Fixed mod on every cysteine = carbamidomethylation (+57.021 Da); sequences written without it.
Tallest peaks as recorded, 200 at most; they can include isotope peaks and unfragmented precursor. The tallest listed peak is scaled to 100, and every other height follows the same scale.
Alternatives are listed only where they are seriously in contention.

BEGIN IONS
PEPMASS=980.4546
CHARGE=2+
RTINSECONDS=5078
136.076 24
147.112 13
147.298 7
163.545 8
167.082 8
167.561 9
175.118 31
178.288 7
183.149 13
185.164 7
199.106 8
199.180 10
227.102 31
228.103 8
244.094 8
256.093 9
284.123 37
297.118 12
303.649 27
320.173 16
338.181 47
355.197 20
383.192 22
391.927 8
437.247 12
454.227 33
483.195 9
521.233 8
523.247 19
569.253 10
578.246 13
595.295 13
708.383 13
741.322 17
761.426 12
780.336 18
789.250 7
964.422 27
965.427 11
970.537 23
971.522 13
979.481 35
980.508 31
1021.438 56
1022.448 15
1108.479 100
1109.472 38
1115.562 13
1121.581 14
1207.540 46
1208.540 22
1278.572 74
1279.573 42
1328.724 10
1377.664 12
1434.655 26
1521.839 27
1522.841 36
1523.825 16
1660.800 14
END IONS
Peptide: no peptide assigned

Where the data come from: The study's record names Caenorhabditis elegans and Homo sapiens. The peptides result from digestion with trypsin. Instrument and fragmentation method: Q Exactive HF, HCD.